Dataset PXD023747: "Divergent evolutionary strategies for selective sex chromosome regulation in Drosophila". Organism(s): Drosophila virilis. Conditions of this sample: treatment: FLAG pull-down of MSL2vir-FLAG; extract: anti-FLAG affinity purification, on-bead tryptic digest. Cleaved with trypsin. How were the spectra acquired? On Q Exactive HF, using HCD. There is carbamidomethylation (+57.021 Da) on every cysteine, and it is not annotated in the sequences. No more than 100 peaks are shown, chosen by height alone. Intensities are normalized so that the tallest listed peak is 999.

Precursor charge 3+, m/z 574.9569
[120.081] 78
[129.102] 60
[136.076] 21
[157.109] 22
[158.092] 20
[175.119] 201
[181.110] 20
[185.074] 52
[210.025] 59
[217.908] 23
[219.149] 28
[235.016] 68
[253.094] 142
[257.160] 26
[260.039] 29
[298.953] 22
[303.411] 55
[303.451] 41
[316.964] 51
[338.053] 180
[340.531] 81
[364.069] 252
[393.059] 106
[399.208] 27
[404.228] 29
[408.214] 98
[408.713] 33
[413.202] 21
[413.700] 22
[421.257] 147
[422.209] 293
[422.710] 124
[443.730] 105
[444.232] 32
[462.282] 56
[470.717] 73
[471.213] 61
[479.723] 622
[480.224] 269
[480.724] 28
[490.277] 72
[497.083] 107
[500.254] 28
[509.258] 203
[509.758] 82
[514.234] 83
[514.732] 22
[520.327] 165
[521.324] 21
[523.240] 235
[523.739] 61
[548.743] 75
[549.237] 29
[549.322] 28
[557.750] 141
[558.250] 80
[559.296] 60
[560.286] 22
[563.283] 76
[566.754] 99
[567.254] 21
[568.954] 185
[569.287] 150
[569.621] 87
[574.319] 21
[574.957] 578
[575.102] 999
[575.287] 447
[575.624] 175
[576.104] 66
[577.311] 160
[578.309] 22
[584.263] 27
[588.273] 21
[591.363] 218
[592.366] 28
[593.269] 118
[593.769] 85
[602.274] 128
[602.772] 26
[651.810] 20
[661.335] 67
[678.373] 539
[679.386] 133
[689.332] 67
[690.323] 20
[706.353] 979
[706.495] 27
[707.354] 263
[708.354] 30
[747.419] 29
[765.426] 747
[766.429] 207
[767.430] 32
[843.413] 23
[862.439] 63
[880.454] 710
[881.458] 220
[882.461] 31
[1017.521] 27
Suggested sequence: RLGYSEHDSSAVFVR
Confidence in the match: 99%
Close rivals: none
Modified residues: none | Precursor error: +0.2 ppm | Explained intensity: 72% | Cleavages seen: 10 of 14 | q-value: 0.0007 | Protein: Cytokine-like nuclear factor N-PAC (Dvir\GJ17926, A0A0Q9WAA1) | Species: Drosophila virilis | Observed mass: 1721.849 Da | Order not shown by the fragments: R1-Y4, F13-V14
What each peak is: imm F 120.081, imm Y 136.076, y1-H2O 157.109, y1-NH3 158.092, y1 175.119, internal HD 253.094, y2-NH3 257.160, y3-NH3 404.228, b7-H2O^2 413.202, b7-NH3^2 413.700, y3 421.257, b7^2 422.209, b7^2 M+1 422.710, a4 462.282, b8-H2O^2 470.717, b8^2 479.723, b8^2 M+1 480.224, b8^2 M+2 480.724, b4 490.277, y9-H2O^2 500.254, y9^2 509.258, y9^2 M+1 509.758, b9-H2O^2 514.234, b9-H2O^2 M+1 514.732, y4 520.327, b9^2 523.240, b9^2 M+1 523.739, b10-H2O^2 557.750, b10-H2O^2 M+1 558.250, b5-H2O 559.296, b5-NH3 560.286, b10^2 566.754, b10^2 M+1 567.254, p-H2O^3 568.954, p-H2O^3 M+1 569.287, p-H2O^3 M+2 569.621, p^3 574.957, p^3 M+1 575.287, p^3 M+2 575.624, b5 577.311, b5 M+1 578.309, y5 591.363, y5 M+1 592.366, b11-H2O^2 593.269, b11-H2O^2 M+1 593.769, b11^2 602.274, b11^2 M+1 602.772, b12^2 651.810, b6-NH3 689.332, y12-NH3^2 690.323, b6 706.353, b6 M+1 707.354, b6 M+2 708.354, y7-H2O 747.419, y7 765.426, y7 M+1 766.429, y7 M+2 767.430, b7 843.413, y8-H2O 862.439, y8 880.454, y8 M+1 881.458, y8 M+2 882.461, y9 1017.521